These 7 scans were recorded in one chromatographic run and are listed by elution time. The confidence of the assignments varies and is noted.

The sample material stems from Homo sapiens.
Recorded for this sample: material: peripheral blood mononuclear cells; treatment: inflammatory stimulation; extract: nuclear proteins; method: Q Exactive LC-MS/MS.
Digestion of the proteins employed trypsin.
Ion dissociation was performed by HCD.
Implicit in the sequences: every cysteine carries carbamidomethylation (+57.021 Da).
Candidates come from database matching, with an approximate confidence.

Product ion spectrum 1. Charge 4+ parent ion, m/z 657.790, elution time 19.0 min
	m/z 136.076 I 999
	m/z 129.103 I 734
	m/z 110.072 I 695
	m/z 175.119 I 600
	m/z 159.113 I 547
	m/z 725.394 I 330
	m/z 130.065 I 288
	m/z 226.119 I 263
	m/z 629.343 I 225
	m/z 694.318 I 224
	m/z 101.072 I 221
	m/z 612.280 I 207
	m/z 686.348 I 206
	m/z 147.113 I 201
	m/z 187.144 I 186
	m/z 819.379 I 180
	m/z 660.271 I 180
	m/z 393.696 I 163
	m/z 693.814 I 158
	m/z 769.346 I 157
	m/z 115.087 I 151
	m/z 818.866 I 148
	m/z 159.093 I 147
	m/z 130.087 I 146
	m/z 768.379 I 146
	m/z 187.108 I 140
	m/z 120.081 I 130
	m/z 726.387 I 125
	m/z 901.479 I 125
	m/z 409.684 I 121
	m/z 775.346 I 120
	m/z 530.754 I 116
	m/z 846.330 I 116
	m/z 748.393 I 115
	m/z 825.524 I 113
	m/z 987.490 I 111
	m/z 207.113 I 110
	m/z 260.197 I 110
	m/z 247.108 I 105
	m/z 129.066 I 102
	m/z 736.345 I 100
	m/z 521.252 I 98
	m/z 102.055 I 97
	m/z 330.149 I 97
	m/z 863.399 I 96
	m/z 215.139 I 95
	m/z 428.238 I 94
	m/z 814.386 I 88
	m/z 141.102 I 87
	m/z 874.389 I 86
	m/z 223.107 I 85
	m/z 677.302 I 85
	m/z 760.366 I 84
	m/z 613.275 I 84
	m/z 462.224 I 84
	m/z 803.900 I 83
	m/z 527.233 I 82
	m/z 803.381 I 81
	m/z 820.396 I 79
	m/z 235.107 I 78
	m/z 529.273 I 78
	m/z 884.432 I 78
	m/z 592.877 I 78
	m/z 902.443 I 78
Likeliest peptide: QYNRDWQ(+0.98)SYYYHHPQDRDR
Confidence: 60%
Other possibilities: QYN(+0.98)RDWQSYYYHHPQDRDR [20%]; Q(+0.98)YNRDWQSYYYHHPQDRDR [15%]; QYNRDWQSYYYHHPQDRDR via the M+1 peak [5%]
Peak assignments for the leading candidate: 175.119 (y1 +R); 393.696 (y6++); 462.224 (y7++ +H); 530.754 (y8++ +H); 612.280 (y9++ +Y); 693.814 (y10++ +Y); 775.346 (y11++ +Y); 818.866 (y12++ +S); 677.302 (b5); 428.238 (y3-H2O); 768.379 (y6-H2O); 769.346 (y6-NH3); 874.389 (y13-H2O++); 660.271 (b5-NH3); 330.149 (b5-H2O++); 101.072 (a1); 110.072 (H immonium); 136.076 (Y immonium); 159.093 (W immonium); 694.318 (y10++ iso1)

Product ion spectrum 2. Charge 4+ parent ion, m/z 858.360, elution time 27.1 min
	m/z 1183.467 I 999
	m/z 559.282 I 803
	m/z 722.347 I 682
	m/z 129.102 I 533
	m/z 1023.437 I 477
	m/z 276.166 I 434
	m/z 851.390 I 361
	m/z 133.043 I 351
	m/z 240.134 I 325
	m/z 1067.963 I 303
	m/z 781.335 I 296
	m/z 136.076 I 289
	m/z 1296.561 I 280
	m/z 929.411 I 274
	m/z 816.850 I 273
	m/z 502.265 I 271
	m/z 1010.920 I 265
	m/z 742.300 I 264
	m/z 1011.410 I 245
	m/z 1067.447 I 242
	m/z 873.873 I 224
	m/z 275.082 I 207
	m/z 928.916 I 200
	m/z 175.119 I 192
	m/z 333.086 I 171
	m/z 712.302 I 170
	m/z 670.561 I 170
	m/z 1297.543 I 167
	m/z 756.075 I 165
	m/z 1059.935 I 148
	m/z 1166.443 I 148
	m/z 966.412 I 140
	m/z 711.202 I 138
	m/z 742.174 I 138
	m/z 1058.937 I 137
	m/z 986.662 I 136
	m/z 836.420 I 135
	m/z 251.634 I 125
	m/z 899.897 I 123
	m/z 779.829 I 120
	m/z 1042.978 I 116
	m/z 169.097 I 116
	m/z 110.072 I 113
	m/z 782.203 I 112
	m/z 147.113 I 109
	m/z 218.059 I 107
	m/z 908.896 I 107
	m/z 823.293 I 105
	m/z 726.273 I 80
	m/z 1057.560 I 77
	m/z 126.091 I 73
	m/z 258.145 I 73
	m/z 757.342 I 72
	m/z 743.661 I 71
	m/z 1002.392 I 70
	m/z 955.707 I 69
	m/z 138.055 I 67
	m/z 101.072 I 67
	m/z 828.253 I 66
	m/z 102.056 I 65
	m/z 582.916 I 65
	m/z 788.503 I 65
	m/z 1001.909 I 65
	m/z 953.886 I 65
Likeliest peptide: KKKDKDDDGGEDDDANCN(+0.98)LICGDEYGPETR
Confidence: 75%
Other possibilities: KKKDKDDDGGEDDDANCNLICGDEYGPETR via the M+1 peak [20%]
Peak assignments for the leading candidate: 175.119 (y1 +R); 276.166 (y2 +T); 502.265 (y4 +PE); 251.634 (y4++); 559.282 (y5 +G); 722.347 (y6 +Y); 851.390 (y7 +E); 966.412 (y8 +D); 1023.437 (y9 +G); 1183.467 (y10 +C); 1296.561 (y11 +I); 129.102 (b2++ +KK); 781.335 (b14++); 816.850 (b15++ +A); 873.873 (b16++ +N); 582.916 (b16+++); 953.886 (b17++ +C); 1011.410 (b18++ +N(+0.98)); 712.302 (b19+++ +L); 1166.443 (y10-NH3); 1002.392 (b18-H2O++); 1058.937 (b19-H2O++); 218.059 (internal CG); 275.082 (internal NC); 333.086 (internal CGD); 102.056 (E immonium); 133.043 (C(cam) immonium); 136.076 (Y immonium)

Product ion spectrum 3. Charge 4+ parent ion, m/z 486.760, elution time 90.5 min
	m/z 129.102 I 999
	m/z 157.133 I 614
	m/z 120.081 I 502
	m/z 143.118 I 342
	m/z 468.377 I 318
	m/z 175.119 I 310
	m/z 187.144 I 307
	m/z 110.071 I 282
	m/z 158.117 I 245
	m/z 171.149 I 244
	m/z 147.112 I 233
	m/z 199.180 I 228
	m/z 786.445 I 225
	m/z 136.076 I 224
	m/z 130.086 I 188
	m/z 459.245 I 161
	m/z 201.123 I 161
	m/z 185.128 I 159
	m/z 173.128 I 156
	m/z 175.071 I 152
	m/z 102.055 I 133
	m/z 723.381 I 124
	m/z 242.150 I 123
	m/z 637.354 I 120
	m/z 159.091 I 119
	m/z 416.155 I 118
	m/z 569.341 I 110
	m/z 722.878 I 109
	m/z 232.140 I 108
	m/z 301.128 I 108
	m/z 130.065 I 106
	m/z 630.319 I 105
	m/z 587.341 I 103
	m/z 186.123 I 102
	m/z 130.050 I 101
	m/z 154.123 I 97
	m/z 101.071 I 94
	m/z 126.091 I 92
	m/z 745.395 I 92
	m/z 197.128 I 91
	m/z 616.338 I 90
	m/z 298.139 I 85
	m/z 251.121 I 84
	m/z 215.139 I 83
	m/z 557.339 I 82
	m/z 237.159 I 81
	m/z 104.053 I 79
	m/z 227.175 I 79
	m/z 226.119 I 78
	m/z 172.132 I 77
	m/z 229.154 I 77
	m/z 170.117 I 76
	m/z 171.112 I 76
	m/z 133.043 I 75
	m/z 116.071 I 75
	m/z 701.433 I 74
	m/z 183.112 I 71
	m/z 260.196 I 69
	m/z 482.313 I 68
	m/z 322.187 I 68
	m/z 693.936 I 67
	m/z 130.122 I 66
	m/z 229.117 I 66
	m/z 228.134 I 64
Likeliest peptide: DSLALGKTEEEALKHFR
Confidence: 90%
Other possibilities: -
Calculated mass: 1943.0112 Da
Peak assignments: 175.119 (y1 +R); 322.187 (y2 +F); 459.245 (y3 +H); 587.341 (y4 +K); 630.319 (y10++); 722.878 (y12++ +GK); 298.139 (b3-H2O); 175.071 (a2); 242.150 (internal ALG); 102.055 (E immonium); 110.071 (H immonium); 120.081 (F immonium); 723.381 (y12++ iso1)

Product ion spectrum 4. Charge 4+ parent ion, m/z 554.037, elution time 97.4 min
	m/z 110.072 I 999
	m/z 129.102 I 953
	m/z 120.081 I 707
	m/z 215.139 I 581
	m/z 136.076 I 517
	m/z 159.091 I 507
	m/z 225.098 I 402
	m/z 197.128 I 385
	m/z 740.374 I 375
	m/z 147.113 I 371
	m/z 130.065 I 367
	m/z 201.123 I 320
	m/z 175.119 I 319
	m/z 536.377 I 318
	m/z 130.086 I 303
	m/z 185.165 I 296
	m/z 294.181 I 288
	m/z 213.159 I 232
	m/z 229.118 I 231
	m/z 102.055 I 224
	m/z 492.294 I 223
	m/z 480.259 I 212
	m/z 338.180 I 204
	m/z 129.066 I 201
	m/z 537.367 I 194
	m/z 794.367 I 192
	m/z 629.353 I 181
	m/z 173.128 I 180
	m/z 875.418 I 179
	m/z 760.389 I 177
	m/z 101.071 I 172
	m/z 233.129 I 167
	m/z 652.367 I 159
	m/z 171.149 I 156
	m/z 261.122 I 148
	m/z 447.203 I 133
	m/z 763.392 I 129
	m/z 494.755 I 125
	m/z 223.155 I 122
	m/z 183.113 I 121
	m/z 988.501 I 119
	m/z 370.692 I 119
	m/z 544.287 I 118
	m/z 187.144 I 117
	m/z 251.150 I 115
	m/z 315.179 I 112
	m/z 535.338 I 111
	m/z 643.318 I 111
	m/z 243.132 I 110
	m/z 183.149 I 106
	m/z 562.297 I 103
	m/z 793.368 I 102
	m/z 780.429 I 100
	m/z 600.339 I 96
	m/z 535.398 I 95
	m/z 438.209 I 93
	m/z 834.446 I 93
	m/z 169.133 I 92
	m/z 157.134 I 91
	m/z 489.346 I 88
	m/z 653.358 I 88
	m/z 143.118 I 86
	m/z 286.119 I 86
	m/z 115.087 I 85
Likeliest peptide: EIISHISQHGGKWPYWFK
Confidence: 90%
Other possibilities: -
Calculated mass: 2212.1218 Da
Peak assignments: 147.113 (y1 +K); 294.181 (y2 +F); 480.259 (y3 +W); 643.318 (y4 +Y); 740.374 (y5 +P); 370.692 (y5++); 243.132 (b2 +EI); 780.429 (b7); 129.102 (y1-H2O); 130.086 (y1-NH3); 562.297 (b5-H2O); 102.055 (a1); 215.139 (a2); 338.180 (internal ISH); 447.203 (internal WPY); 101.071 (Q immonium); 110.072 (H immonium); 120.081 (F immonium); 136.076 (Y immonium); 159.091 (W immonium)

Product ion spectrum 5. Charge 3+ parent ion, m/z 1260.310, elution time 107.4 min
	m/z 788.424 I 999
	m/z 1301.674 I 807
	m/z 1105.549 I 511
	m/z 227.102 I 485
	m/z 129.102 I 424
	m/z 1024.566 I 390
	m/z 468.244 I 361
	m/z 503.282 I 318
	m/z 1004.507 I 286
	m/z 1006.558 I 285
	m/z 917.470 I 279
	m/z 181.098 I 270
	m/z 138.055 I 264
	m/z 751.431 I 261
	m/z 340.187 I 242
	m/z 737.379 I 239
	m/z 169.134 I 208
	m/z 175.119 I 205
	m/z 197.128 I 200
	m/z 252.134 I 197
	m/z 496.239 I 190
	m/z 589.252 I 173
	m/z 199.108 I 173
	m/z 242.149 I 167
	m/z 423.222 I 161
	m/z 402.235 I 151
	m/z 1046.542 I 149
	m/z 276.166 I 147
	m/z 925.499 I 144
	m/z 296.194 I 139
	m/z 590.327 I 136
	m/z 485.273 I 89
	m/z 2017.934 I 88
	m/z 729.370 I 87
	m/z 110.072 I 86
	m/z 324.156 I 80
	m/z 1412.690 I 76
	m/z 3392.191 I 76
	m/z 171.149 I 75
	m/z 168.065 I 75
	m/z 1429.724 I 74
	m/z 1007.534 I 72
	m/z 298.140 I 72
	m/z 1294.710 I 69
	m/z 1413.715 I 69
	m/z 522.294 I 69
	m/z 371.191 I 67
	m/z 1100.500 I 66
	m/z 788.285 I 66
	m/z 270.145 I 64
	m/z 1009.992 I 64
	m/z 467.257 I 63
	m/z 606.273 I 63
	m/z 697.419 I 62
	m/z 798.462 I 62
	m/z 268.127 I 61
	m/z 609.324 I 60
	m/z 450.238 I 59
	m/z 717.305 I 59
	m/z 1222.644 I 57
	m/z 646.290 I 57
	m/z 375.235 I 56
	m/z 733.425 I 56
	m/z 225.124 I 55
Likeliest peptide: SSVKTPEPVVPTAPELQPSTSTDQPVTSEPTSQVTR via the M+1 peak
Confidence: 90%
Other possibilities: -
Calculated mass: 3776.8956 Da
Peak assignments: 175.119 (y1 +R); 276.166 (y2 +T); 375.235 (y3 +V); 590.327 (y5 +SQ); 788.424 (y7 +PT); 917.470 (y8 +E); 1004.507 (y9 +S); 1105.549 (y10 +T); 1301.674 (y12 +PV); 1429.724 (y13 +Q); 402.235 (b4); 503.282 (b5 +T); 729.370 (b7 +PE); 925.499 (b9 +PV); 1024.566 (b10 +V); 450.238 (y8-H2O++); 1412.690 (y13-NH3); 485.273 (b5-H2O); 1006.558 (b10-H2O); 1007.534 (b10-NH3); 169.134 (internal PV-CO); 181.098 (internal TP-H2O); 197.128 (internal PV); 199.108 (internal TP); 227.102 (internal PE); 242.149 (internal LQ); 252.134 (internal PTA-H2O); 270.145 (internal PTA); 296.194 (internal PVV); 298.140 (internal APE); 324.156 (internal PEP); 340.187 (internal PEL); 371.191 (internal ELQ); 423.222 (internal PEPV); 468.244 (internal PELQ); 496.239 (internal PTAPE); 522.294 (internal PEPVV); 609.324 (internal PTAPEL)

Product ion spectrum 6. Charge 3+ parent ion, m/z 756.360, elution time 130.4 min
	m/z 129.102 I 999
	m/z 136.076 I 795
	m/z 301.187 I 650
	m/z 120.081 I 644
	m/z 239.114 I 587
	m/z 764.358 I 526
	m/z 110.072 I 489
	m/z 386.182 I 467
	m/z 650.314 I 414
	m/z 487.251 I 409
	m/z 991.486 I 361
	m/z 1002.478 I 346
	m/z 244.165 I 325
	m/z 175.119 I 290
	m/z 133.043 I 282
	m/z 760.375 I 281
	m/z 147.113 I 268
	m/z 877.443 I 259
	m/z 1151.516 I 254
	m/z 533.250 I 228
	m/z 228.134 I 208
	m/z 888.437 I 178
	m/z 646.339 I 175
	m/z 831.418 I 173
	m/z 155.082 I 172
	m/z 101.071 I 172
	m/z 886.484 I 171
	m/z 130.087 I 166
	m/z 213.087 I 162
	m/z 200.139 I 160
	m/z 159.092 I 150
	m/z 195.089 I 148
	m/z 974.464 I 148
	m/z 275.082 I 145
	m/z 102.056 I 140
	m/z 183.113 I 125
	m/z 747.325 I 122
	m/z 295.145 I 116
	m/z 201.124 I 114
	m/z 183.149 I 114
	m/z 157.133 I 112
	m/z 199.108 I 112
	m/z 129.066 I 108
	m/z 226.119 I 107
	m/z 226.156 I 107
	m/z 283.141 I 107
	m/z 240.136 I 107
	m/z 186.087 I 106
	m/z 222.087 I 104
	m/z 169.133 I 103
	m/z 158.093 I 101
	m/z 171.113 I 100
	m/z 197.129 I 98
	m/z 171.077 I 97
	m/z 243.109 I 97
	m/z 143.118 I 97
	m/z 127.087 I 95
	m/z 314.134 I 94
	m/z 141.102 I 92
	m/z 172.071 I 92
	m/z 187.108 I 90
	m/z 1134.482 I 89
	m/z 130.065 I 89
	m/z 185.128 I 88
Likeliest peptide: THFFLNAGNLCNLNYGEGPK via the M+1 peak
Confidence: 90%
Other possibilities: -
Calculated mass: 2265.0637 Da
Peak assignments: 147.113 (y1 +K); 244.165 (y2 +P); 301.187 (y3 +G); 487.251 (y5 +GE); 650.314 (y6 +Y); 764.358 (y7 +N); 877.443 (y8 +L); 991.486 (y9 +N); 1151.516 (y10 +C); 239.114 (b2 +TH); 386.182 (b3 +F); 533.250 (b4 +F); 646.339 (b5 +L); 760.375 (b6 +N); 831.418 (b7 +A); 888.437 (b8 +G); 1002.478 (b9 +N); 129.102 (y1-H2O); 130.087 (y1-NH3); 226.156 (y2-H2O); 747.325 (y7-NH3); 974.464 (y9-NH3); 1134.482 (y10-NH3); 101.071 (internal AG-CO); 127.087 (internal GP-CO); 129.066 (internal AG); 155.082 (internal GP); 158.093 (internal NA-CO); 172.071 (internal GN); 186.087 (internal NA); 200.139 (internal LN-CO); 228.134 (internal LN); 243.109 (internal NAG); 275.082 (internal CN); 295.145 (internal FF); 102.056 (E immonium); 110.072 (H immonium); 120.081 (F immonium); 133.043 (C(cam) immonium); 136.076 (Y immonium)

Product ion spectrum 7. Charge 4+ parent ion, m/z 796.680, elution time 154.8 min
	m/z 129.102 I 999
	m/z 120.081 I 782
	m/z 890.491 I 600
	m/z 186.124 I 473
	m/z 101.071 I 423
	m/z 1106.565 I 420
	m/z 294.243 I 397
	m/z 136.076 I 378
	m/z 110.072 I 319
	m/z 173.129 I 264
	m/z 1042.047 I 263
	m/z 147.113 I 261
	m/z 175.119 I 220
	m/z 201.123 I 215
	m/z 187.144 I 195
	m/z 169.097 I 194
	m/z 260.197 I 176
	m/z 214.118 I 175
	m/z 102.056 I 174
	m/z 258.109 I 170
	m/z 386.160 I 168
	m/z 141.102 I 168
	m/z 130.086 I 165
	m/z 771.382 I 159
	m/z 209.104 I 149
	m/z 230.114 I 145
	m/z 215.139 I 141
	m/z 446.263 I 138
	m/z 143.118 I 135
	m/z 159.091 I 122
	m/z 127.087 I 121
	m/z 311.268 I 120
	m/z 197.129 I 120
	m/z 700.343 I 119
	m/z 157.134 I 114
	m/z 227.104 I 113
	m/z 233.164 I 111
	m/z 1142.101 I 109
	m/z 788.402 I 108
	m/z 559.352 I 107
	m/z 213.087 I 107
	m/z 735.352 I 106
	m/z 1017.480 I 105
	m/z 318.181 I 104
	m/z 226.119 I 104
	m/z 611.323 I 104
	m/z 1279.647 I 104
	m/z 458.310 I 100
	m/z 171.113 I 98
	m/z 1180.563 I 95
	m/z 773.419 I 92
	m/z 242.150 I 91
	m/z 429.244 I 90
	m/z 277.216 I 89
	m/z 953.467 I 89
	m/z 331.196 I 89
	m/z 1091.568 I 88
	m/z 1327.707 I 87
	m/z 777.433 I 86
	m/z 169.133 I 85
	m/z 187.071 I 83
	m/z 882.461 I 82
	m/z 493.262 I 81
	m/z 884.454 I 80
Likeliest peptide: QGFKQQALTVSTDPEHRFELALQLGELK
Confidence: 90%
Other possibilities: -
Calculated mass: 3182.6724 Da
Peak assignments: 147.113 (y1 +K); 260.197 (y2 +L); 446.263 (y4 +GE); 559.352 (y5 +L); 777.433 (y13++); 890.491 (y15++ +PE); 1042.047 (y18++ +STD); 1091.568 (y19++ +V); 1142.101 (y20++ +T); 788.402 (b7); 884.454 (b16++); 129.102 (y1-H2O); 130.086 (y1-NH3); 700.343 (b6-NH3); 771.382 (b7-NH3); 493.262 (b9-NH3++); 953.467 (b17-H2O++); 101.071 (a1); 102.056 (E immonium); 110.072 (H immonium); 120.081 (F immonium)